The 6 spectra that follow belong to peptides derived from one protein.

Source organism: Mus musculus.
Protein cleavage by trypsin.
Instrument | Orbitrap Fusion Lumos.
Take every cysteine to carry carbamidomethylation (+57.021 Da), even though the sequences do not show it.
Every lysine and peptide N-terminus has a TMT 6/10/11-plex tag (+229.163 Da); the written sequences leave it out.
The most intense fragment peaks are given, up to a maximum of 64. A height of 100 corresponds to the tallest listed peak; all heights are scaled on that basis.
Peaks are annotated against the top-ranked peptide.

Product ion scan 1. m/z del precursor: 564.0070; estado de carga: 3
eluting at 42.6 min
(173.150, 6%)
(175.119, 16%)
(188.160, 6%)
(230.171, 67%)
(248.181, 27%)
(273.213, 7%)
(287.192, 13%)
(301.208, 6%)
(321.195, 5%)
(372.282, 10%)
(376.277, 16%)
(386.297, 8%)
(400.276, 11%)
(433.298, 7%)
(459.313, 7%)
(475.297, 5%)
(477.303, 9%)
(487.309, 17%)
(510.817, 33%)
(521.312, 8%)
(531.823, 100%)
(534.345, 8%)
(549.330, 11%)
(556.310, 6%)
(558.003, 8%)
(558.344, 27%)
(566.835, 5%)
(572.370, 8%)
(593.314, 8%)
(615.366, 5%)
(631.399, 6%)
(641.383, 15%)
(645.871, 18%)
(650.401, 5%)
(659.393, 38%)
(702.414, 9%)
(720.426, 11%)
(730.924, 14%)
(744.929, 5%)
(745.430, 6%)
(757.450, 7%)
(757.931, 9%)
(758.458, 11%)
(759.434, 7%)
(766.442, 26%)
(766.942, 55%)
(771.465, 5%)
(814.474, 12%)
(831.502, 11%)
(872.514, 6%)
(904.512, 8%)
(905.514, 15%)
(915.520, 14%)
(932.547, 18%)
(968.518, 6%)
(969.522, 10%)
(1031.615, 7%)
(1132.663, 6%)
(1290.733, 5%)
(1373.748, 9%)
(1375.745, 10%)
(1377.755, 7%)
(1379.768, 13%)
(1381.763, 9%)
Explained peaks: 175.119 (y1) | 831.502 (y6) | 932.547 (y7) | 1031.615 (y8) | 1132.663 (y9) | 566.835 (y9^2+) | 1290.733 (y11) | 645.871 (y11^2+) | 702.414 (y12^2+) | 287.192 (b1) | 400.276 (b2) | 487.309 (b3) | 558.344 (b4) | 659.393 (b5) | 758.458 (b6) | 572.370 (y3-NH3) | 757.450 (y5-NH3) | 814.474 (y6-NH3) | 915.520 (y7-NH3) | 641.383 (b5-H2O) | 372.282 (a2) | 459.313 (a3) | 631.399 (a5) | 558.003 (p-H2O^3+) | 230.171 (intact tag)
Interpretation: GLSATVTGGQKGR (confidence 0.99)

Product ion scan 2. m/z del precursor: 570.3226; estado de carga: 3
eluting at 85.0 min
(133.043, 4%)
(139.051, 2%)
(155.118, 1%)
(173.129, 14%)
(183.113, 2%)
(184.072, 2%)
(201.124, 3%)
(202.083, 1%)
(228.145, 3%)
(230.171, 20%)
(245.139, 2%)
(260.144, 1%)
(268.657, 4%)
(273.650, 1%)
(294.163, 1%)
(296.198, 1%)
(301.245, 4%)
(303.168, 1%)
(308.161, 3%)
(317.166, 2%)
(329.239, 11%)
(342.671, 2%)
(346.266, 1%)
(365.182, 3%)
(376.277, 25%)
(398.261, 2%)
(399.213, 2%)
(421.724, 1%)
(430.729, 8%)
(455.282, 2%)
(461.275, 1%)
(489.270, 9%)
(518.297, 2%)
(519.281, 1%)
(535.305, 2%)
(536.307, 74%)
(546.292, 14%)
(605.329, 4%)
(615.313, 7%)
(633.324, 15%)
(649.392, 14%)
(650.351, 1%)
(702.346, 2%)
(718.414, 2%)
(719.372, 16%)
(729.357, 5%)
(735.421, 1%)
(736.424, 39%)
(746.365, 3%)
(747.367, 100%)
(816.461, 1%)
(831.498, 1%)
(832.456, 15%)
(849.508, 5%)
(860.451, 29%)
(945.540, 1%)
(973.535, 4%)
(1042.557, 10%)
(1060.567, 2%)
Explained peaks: 376.277 (y1) | 536.307 (y2) | 268.657 (y2^2+) | 649.392 (y3) | 736.424 (y4) | 849.508 (y5) | 329.239 (b1) | 489.270 (b2) | 546.292 (b3) | 633.324 (b4) | 747.367 (b5) | 860.451 (b6) | 973.535 (b7) | 1060.567 (b8) | 519.281 (y2-NH3) | 260.144 (y2-NH3^2+) | 718.414 (y4-H2O) | 831.498 (y5-H2O) | 615.313 (b4-H2O) | 729.357 (b5-H2O) | 1042.557 (b8-H2O) | 301.245 (a1) | 461.275 (a2) | 518.297 (a3) | 605.329 (a4) | 719.372 (a5) | 832.456 (a6) | 945.540 (a7) | 173.129 (int(LS-CO)) | 183.113 (int(LS-H2O)) | 184.072 (int(SN-H2O)) | 201.124 (int(LS)) | 202.083 (int(SN)) | 133.043 (imm C(cam)) | 230.171 (intact tag)
Interpretation: VCGSNLLSICK (confidence 0.99)

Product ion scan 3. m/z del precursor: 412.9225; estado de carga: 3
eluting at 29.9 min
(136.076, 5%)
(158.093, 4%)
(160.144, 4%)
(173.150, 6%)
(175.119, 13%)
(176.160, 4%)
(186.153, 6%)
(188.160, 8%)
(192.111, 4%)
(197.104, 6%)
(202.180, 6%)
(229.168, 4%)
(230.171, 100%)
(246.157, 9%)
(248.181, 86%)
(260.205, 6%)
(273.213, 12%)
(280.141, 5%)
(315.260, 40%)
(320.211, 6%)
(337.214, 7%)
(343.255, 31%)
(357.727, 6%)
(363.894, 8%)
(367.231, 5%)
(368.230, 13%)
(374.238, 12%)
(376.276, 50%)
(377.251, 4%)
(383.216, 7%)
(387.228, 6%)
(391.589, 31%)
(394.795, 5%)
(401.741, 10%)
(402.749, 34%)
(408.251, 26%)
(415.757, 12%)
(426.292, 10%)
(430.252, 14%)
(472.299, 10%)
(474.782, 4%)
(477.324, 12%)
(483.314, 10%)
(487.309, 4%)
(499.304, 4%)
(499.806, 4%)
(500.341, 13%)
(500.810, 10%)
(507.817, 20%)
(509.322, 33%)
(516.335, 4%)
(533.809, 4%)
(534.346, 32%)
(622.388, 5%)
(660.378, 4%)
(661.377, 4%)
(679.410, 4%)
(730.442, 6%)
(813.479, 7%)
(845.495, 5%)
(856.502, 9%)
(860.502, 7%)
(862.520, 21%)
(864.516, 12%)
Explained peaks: 376.276 (y1) | 477.324 (y2) | 534.346 (y3) | 374.238 (y5^2+) | 343.255 (b1) | 516.335 (y3-H2O) | 337.214 (y4-NH3^2+) | 730.442 (y5-NH3) | 426.292 (b2-CH4SO) | 483.314 (b3-CH4SO) | 315.260 (a1) | 391.589 (p-CH4SO^3+) | 230.171 (intact tag)
Interpretation: LM[+15.9949]GRGTK (confidence 0.98)

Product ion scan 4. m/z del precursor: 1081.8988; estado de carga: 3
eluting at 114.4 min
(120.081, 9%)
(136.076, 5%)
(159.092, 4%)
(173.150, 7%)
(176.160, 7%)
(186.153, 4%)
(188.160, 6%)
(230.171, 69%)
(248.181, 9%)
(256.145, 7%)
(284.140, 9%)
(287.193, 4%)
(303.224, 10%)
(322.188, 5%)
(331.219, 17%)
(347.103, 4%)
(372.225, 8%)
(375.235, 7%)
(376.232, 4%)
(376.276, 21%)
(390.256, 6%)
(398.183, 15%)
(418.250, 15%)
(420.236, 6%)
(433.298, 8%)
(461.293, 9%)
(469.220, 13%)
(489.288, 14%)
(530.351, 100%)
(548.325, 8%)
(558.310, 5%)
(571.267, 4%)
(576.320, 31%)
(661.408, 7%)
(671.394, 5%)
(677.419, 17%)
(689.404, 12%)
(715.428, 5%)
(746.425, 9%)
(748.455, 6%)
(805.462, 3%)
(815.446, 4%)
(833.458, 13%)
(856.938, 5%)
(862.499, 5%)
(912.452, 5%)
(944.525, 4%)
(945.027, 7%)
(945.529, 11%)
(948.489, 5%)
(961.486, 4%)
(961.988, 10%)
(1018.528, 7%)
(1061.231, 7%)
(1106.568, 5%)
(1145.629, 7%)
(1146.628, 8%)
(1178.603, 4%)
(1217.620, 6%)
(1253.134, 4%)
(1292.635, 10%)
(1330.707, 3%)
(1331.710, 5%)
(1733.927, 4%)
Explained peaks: 376.276 (y1) | 433.298 (y2) | 530.351 (y3) | 677.419 (y4) | 748.455 (y5) | 862.499 (y6) | 1145.629 (y8) | 331.219 (b1) | 418.250 (b2) | 489.288 (b3) | 576.320 (b4) | 689.404 (b5) | 746.425 (b6) | 833.458 (b7) | 1106.568 (b9) | 1292.635 (b11) | 558.310 (b4-H2O) | 671.394 (b5-H2O) | 815.446 (b7-H2O) | 303.224 (a1) | 390.256 (a2) | 461.293 (a3) | 548.325 (a4) | 661.408 (a5) | 805.462 (a7) | 256.145 (int(PW-CO)) | 284.140 (int(PW)) | 347.103 (int(CAD)) | 398.183 (int(PWN)) | 469.220 (int(PWNA)) | 120.081 (imm F) | 136.076 (imm Y) | 159.092 (imm W) | 230.171 (intact tag) | 1146.628 (y8 isotope)
Interpretation: TSASIGSLCADARM[+15.9949]YGVLPWNAFPGK (confidence 0.99)

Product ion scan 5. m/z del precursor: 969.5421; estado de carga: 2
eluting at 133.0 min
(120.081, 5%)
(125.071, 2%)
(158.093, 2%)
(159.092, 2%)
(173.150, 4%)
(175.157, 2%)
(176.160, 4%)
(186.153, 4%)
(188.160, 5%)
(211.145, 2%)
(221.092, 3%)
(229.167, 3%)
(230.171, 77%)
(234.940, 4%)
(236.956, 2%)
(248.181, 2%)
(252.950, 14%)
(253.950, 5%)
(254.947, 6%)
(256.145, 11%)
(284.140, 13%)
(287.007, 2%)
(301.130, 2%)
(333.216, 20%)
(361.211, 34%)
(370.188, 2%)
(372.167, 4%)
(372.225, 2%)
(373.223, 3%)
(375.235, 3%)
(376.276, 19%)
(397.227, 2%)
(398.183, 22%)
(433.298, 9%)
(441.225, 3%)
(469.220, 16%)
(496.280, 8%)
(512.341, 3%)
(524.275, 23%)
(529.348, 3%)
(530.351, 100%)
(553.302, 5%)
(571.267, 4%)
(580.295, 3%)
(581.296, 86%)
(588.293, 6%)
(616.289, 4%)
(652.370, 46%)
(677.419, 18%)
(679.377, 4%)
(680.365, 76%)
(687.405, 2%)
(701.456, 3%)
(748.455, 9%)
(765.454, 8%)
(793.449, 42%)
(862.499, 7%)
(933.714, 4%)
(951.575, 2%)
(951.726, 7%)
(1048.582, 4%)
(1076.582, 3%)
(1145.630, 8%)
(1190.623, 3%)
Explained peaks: 376.276 (y1) | 433.298 (y2) | 530.351 (y3) | 677.419 (y4) | 748.455 (y5) | 862.499 (y6) | 1048.582 (y7) | 1145.630 (y8) | 361.211 (b1) | 524.275 (b2) | 581.296 (b3) | 680.365 (b4) | 793.449 (b5) | 1076.582 (b7) | 1190.623 (b8) | 512.341 (y3-H2O) | 333.216 (a1) | 496.280 (a2) | 553.302 (a3) | 652.370 (a4) | 765.454 (a5) | 211.145 (int(LP)) | 221.092 (int(YG)) | 256.145 (int(PW-CO)) | 284.140 (int(PW)) | 301.130 (int(WN)) | 372.167 (int(WNA)) | 397.227 (int(LPW)) | 398.183 (int(PWN)) | 469.220 (int(PWNA)) | 616.289 (int(PWNAF)) | 120.081 (imm F) | 159.092 (imm W) | 230.171 (intact tag)
Interpretation: MYGVLPWNAFPGK (confidence 0.99)

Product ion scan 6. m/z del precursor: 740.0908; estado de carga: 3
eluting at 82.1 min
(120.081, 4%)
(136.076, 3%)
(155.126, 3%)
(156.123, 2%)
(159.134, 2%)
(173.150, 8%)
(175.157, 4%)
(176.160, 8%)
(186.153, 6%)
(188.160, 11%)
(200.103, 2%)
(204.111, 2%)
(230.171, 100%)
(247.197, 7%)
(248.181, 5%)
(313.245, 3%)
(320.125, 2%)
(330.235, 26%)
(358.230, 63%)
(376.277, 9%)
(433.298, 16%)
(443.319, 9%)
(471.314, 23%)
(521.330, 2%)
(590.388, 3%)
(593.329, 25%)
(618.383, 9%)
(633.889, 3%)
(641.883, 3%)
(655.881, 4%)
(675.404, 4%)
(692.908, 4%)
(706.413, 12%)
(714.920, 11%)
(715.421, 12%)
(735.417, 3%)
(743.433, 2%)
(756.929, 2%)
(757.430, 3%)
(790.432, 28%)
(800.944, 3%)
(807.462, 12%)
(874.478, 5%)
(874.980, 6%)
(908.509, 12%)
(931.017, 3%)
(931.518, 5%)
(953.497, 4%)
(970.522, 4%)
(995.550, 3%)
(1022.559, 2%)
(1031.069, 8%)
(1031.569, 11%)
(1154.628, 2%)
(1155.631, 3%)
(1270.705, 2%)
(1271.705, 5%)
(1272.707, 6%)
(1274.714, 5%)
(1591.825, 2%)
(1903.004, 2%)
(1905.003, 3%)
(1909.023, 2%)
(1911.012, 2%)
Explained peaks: 376.277 (y1) | 433.298 (y2) | 593.329 (y3) | 706.413 (y4) | 807.462 (y5) | 908.509 (y6) | 714.920 (y8^2+) | 800.944 (y10^2+) | 874.478 (y11^2+) | 931.017 (y12^2+) | 358.230 (b1) | 471.314 (b2) | 618.383 (b3) | 675.404 (b4) | 790.432 (b5) | 953.497 (b6) | 655.881 (b7^2+) | 756.929 (b9^2+) | 330.235 (a1) | 443.319 (a2) | 590.388 (a3) | 320.125 (int(FGD)) | 521.330 (int(YK)) | 120.081 (imm F) | 136.076 (imm Y) | 230.171 (intact tag) | 715.421 (y8^2+ isotope) | 757.430 (b9^2+ isotope) | 874.980 (y11^2+ isotope) | 931.518 (y12^2+ isotope)
Interpretation: QIFGDYKTTICGK (confidence 0.99)

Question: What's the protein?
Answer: Myelin proteolipid protein (Plp1, P60202).

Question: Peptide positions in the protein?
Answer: QIFGDYKTTICGK (99-111), GLSATVTGGQKGR (112-124), TSASIGSLCADARMYGVLPWNAFPGK (193-218), MYGVLPWNAFPGK (206-218), VCGSNLLSICK (219-229), LMGRGTK (270-276).

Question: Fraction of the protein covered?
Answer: 70 of its 277 residues (25%).